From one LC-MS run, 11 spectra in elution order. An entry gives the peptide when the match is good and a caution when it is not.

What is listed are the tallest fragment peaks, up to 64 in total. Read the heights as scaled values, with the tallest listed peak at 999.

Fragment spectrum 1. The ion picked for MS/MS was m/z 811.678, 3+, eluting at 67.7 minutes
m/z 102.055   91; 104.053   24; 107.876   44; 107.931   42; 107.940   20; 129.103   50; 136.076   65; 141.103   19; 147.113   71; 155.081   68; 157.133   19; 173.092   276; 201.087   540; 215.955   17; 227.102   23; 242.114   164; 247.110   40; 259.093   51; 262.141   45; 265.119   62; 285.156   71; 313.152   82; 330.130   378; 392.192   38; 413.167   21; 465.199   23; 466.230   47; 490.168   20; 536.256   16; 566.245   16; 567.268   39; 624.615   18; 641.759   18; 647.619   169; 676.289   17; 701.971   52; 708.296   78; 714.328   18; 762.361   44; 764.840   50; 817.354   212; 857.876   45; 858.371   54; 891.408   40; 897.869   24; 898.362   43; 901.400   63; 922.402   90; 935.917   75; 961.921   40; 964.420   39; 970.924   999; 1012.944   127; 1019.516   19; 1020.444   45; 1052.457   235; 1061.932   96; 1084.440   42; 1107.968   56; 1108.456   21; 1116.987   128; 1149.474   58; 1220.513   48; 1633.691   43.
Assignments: 147.113 [y1 +K]; 262.141 [y2 +D]; 466.230 [y4 +GF]; 714.328 [y12^2]; 764.840 [y13^2 +T]; 857.876 [y14^2 +E[Carbamidomethyl]]; 922.402 [y15^2 +E]; 970.924 [y16^2 +P]; 1052.457 [y17^2 +Y]; 701.971 [y17^3]; 1116.987 [y18^2 +E]; 201.087 [b2 +AE]; 330.130 [b3 +E]; 129.103 [y1-H2O]; 961.921 [y16-H2O^2]; 1107.968 [y18-H2O^2]; 1108.456 [y18-NH3^2]; 173.092 [a2]; 227.102 [internal PE]; 259.093 [internal EE]; 413.167 [internal PEE[Carbamidomethyl]]; 102.055 [immonium E]; 136.076 [immonium Y]; 858.371 [y14^2 M+1]
Peptide: AEEYPEE[Carbamidomethyl]TEEREESTTGFDK (more likely than not, 65%); else none of these (less likely, 35%)

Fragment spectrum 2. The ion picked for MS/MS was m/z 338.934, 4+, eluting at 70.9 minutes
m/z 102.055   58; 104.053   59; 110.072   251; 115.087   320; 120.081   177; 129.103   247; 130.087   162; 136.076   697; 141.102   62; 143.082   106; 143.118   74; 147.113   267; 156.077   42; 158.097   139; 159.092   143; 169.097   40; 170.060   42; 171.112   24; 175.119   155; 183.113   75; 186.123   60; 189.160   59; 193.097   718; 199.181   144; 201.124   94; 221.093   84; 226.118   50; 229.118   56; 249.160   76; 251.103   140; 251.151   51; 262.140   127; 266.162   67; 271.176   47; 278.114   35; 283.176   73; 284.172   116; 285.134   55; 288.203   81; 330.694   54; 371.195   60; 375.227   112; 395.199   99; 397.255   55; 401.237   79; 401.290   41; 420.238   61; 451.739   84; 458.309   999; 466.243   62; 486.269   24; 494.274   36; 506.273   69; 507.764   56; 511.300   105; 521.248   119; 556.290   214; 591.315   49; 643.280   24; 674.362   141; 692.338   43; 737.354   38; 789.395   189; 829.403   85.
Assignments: 147.113 [y1 +K]; 262.140 [y2 +D]; 375.227 [y3 +L]; 692.338 [y5 +WM]; 829.403 [y6 +H]; 507.764 [y7^2 +K[Carbamidomethyl]]; 556.290 [y8^2 +P]; 371.195 [y8^3]; 171.112 [b2 +VA]; 129.103 [y1-H2O]; 130.087 [y1-NH3]; 143.118 [a2]; 420.238 [internal PK[Carbamidomethyl]H]; 737.354 [internal PK[Carbamidomethyl]HWM]; 104.053 [immonium M]; 110.072 [immonium H]; 159.092 [immonium W]
Peptide: VAAPK[Carbamidomethyl]HWMLDK (more likely than not, 70%); else none of these (less likely, 30%)

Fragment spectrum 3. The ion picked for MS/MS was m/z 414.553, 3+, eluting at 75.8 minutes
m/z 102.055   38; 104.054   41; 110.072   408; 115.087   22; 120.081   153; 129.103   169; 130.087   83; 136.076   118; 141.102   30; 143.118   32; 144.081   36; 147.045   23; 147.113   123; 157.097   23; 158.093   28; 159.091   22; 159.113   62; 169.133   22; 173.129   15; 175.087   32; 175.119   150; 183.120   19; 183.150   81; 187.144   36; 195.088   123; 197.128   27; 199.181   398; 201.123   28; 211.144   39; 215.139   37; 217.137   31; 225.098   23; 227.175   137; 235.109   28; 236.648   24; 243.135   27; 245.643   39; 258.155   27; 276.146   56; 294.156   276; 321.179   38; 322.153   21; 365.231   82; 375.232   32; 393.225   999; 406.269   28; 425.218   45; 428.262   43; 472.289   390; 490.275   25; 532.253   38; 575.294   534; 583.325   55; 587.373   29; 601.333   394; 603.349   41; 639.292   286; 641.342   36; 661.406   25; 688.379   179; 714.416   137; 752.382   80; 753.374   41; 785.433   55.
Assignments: 175.119 [y1 +R]; 322.153 [y2 +M[Oxidation]]; 639.292 [y5 +AT[Dehydrated]Y]; 752.382 [y6 +L]; 425.218 [y7^2 +P]; 195.088 [b2 +HG]; 294.156 [b3 +V]; 393.225 [b4 +V]; 490.275 [b5 +P]; 245.643 [b5^2]; 158.093 [y1-NH3]; 258.155 [y2-CH4SO]; 575.294 [y5-CH4SO]; 688.379 [y6-CH4SO]; 785.433 [y7-CH4SO]; 276.146 [b3-H2O]; 365.231 [a4]; 129.103 [internal GV-CO]; 157.097 [internal GV]; 169.133 [internal VP-CO]; 183.150 [internal PL-CO]; 197.128 [internal VP]; 211.144 [internal PL]; 104.054 [immonium M]; 110.072 [immonium H]; 136.076 [immonium Y]
Peptide: HGVVPLAT[Dehydrated]YM[Oxidation]R (highly likely, 85%); else none of these (less likely, 15%)
Elemental formula: C56H88N16O14S
Bonds covered: 7 of 10

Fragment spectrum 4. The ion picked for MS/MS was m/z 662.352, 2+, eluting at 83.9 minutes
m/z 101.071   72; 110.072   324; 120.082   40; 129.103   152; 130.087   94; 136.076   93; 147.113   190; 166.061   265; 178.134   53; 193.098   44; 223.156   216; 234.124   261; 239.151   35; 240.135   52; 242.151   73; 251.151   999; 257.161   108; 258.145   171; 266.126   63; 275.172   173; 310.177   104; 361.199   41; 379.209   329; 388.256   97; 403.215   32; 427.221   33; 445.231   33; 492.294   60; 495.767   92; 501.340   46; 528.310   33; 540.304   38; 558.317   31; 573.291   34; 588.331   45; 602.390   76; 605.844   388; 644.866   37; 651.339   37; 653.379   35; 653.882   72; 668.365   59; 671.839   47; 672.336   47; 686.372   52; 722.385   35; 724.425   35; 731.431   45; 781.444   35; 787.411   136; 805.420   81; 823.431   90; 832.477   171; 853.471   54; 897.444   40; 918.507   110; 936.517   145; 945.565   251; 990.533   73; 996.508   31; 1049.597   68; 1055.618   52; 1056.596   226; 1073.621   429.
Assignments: 147.113 [y1 +K]; 310.177 [y2 +Y]; 724.425 [y6]; 853.471 [y7 +E]; 990.533 [y8 +H]; 495.767 [y8^2]; 129.103 [y1-H2O]; 130.087 [y1-NH3]; 897.444 [b8-H2O]; 996.508 [b9-H2O]; 193.098 [a2]; 110.072 [immonium H]; 136.076 [immonium Y]
Peptide: GYIHETLTVYK (highly likely, 85%); else none of these (less likely, 15%)
Elemental formula: C62H94N14O18
Bonds covered: 5 of 10
Protein's organism: Gallus gallus
Specificity: one end was not made by the enzyme

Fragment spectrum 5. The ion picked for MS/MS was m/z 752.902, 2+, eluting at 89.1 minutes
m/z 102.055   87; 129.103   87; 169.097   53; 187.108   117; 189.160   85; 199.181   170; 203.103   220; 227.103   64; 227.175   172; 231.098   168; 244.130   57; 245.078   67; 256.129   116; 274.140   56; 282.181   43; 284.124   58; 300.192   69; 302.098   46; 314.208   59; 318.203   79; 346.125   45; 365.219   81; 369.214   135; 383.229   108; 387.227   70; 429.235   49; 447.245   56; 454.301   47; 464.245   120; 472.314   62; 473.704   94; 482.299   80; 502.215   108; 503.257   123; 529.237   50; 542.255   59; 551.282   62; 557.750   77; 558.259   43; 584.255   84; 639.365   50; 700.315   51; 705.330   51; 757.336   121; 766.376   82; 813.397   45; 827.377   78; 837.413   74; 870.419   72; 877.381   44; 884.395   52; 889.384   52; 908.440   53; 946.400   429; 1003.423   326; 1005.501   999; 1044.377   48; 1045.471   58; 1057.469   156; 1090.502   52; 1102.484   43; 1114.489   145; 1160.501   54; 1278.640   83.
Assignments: 464.245 [y4]; 551.282 [y5 +S]; 766.376 [y8 +GSA]; 837.413 [y9 +A]; 908.440 [y10 +A]; 1005.501 [y11 +P]; 503.257 [y11^2]; 1278.640 [y14 +SSV]; 227.175 [b2 +LL]; 314.208 [b3 +S]; 129.103 [y1-H2O]; 187.108 [y2-NH3]; 383.229 [b4-H2O]; 482.299 [b5-H2O]; 199.181 [a2]; 256.129 [internal ASP]; 274.140 [internal SSV]; 387.227 [internal LSSV]
Peptide: LLSSVPAAGSASPYGK (almost certain, 99%)
Elemental formula: C67H109N17O22
Bonds covered: 8 of 15
Protein's organism: Gallus gallus
Specificity: one end was not made by the enzyme

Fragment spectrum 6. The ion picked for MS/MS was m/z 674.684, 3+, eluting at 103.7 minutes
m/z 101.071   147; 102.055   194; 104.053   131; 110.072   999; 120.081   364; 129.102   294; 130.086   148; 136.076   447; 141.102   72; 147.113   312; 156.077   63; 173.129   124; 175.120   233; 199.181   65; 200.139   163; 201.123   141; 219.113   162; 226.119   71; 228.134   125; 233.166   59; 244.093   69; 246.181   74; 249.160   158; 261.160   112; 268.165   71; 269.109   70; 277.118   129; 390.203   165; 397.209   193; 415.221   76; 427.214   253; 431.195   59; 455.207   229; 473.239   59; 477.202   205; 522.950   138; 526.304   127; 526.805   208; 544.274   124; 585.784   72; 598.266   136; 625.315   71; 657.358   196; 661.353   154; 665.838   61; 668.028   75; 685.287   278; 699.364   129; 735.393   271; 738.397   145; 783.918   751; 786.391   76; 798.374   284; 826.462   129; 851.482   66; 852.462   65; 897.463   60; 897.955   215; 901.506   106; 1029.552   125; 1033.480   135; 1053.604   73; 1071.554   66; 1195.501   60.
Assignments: 147.113 [y1 +K]; 397.209 [y3 +SY]; 625.315 [y5 +VE]; 738.397 [y6 +L]; 851.482 [y7 +L]; 735.393 [y14^2]; 783.918 [y15^2 +P]; 852.462 [y16^2 +H]; 455.207 [b4]; 1033.480 [b11]; 585.784 [b12^2 +H]; 129.102 [y1-H2O]; 130.086 [y1-NH3]; 427.214 [a4]; 101.071 [immonium Q]; 102.055 [immonium E]; 104.053 [immonium M]; 110.072 [immonium H]; 136.076 [immonium Y]
Peptide: VSMHPPGQGAAHLLVESYK via the M+1 peak (almost certain, 99%)
Elemental formula: C90H141N25O26S
Bonds covered: 9 of 18
Protein's organism: Gallus gallus

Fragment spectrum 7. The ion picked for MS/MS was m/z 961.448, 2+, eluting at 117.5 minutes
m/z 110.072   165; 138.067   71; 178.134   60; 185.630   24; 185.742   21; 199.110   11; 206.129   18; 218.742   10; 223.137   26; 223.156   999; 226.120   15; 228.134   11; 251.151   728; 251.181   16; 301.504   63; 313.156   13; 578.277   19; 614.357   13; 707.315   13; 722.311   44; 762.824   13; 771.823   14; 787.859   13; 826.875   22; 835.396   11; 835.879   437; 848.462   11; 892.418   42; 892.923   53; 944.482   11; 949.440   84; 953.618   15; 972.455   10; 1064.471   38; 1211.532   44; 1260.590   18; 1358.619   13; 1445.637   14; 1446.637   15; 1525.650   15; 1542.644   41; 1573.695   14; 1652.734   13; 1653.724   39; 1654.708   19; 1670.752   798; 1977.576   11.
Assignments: 578.277 [y4]; 707.315 [y5 +E]; 949.440 [y7 +IE]; 1064.471 [y8 +D]; 1211.532 [y9 +F]; 1358.619 [y10 +F]; 1445.637 [y11 +S]; 1573.695 [y13 +GA]; 1670.752 [y14 +P]; 835.879 [y14^2]; 892.418 [y15^2 +I]; 251.151 [b2 +HI]; 972.455 [b9]; 1652.734 [y14-H2O]; 1653.724 [y14-NH3]; 826.875 [y14-H2O^2]; 223.156 [a2]; 226.120 [internal PGA]; 110.072 [immonium H]; 892.923 [y15^2 M+1]; 1446.637 [y11 M+1]
Peptide: HIPGASFFDIEEC[Carbamidomethyl]RDK via the M+1 peak (almost certain, 99%)
Elemental formula: C84H125N23O27S
Bonds covered: 10 of 15
Protein's organism: Gallus gallus

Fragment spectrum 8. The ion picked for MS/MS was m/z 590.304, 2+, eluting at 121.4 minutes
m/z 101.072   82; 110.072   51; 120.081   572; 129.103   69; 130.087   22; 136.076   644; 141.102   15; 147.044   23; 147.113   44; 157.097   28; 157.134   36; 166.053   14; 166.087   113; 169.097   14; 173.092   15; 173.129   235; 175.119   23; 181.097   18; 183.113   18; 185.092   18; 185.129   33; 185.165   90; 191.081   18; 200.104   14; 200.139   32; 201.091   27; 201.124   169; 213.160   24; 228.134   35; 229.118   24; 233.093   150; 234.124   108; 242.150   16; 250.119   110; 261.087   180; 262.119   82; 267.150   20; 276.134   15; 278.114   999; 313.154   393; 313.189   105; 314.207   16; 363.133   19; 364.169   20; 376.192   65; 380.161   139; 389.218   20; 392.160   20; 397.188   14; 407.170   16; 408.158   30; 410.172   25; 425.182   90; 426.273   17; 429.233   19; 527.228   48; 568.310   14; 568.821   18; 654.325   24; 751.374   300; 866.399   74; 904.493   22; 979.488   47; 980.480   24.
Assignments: 147.113 [y1 +K]; 751.374 [y6]; 376.192 [y6^2]; 866.399 [y7 +D]; 979.488 [y8 +L]; 201.124 [b2 +SI]; 314.207 [b3 +L]; 429.233 [b4 +D]; 129.103 [y1-H2O]; 130.087 [y1-NH3]; 200.139 [y2-H2O]; 183.113 [b2-H2O]; 173.129 [a2]; 101.072 [immonium Q]; 136.076 [immonium Y]
Peptide: SILDYQNQAK (about even, 45%); else SLLDPSSFTGR (less likely, 10%); else none of these (about even, 45%)

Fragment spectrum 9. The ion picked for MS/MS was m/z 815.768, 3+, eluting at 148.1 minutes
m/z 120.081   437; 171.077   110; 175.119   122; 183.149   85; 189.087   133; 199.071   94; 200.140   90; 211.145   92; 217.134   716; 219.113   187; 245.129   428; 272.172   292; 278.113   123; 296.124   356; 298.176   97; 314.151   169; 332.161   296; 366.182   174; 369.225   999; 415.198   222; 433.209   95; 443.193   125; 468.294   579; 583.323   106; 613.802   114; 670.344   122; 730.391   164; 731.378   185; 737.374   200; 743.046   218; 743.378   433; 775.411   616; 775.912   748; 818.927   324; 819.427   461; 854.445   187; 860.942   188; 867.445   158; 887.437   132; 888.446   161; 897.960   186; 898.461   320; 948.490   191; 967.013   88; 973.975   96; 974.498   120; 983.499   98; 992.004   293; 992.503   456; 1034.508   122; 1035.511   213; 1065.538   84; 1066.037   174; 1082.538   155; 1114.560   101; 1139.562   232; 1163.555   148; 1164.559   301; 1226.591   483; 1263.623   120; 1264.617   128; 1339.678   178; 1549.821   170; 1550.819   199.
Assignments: 175.119 [y1 +R]; 854.445 [y7]; 983.499 [y8 +E]; 967.013 [y17^2]; 860.942 [b16^2]; 200.140 [a2]; 120.081 [immonium F]
Peptide: QVN[Deamidated]GILVPNGFPKPEEPPELNR (less likely, 25%); else QVNGILVPNGFPKPEEPPELNR via the M+1 peak (less likely, 20%); else none of these (about even, 55%)

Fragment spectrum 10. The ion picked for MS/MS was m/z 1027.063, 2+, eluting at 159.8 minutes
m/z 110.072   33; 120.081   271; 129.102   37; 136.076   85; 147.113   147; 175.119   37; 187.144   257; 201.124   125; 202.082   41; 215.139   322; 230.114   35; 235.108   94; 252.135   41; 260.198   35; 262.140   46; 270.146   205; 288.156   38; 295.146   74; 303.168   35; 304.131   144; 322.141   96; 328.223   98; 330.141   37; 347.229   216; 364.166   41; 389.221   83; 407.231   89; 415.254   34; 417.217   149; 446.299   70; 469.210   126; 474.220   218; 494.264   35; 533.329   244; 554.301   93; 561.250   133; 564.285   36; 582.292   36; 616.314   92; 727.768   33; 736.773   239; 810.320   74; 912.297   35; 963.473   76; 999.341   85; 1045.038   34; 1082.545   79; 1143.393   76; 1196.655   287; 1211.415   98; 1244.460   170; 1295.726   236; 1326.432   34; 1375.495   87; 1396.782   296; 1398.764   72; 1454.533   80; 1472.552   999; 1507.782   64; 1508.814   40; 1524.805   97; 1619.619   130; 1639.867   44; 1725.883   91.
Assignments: 147.113 [y1 +K]; 260.198 [y2 +L]; 347.229 [y3 +S]; 446.299 [y4 +V]; 533.329 [y5 +S]; 1196.655 [y11]; 1295.726 [y12 +V]; 1396.782 [y13 +T]; 1725.883 [y16 +SNQ]; 215.139 [b2 +TI]; 328.223 [b3 +L]; 415.254 [b4 +S]; 129.102 [y1-H2O]; 1507.782 [y14-NH3]; 187.144 [a2]; 330.141 [internal SNQ]; 407.231 [internal VD[Dehydrated]IP]
Peptide: TILSNQTVD[Dehydrated]IPEQVSVSLK (more likely than not, 65%); else TILSNQTVDIPE[Dehydrated]QVSVSLK (less likely, 20%); else none of these (less likely, 15%)
Protein's organism: Gallus gallus

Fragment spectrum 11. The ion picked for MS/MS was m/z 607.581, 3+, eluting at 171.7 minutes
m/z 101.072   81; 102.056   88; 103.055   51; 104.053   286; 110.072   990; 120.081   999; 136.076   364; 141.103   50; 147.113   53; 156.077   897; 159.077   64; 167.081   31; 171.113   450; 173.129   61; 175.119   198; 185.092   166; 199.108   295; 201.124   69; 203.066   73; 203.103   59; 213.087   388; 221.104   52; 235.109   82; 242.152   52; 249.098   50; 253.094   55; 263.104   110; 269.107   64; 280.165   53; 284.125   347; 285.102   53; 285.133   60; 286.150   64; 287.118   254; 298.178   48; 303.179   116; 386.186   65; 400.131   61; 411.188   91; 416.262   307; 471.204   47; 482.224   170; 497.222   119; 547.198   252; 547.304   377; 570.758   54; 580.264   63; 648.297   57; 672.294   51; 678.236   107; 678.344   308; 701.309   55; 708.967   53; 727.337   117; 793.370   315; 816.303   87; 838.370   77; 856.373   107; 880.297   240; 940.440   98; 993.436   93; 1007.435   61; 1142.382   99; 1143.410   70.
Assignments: 175.119 [y1 +R]; 303.179 [y2 +Q]; 416.262 [y3 +L]; 547.304 [y4 +M]; 678.344 [y5 +M]; 793.370 [y6 +D]; 940.440 [y7 +F]; 285.102 [b2 +HM[Oxidation]]; 400.131 [b3 +D]; 547.198 [b4 +F]; 678.236 [b5 +M]; 880.297 [b7 +SD]; 286.150 [y2-NH3]; 221.104 [b2-CH4SO]; 816.303 [b7-CH4SO]; 203.066 [internal SD]; 235.109 [internal DF-CO]; 242.152 [internal LQ]; 263.104 [internal DF]; 101.072 [immonium Q]; 104.053 [immonium M]; 110.072 [immonium H]; 120.081 [immonium F]
Peptide: HM[Oxidation]DFMSDFDMMLQR via the M+1 peak (almost certain, 98%)
Elemental formula: C76H114N20O24S4
Bonds covered: 11 of 13
Protein's organism: Gallus gallus

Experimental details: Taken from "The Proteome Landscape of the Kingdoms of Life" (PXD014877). The sample: organism: Gallus gallus; fraction: high-pH fraction 7. enzyme=trypsin. Run on Q Exactive, fragmented with HCD.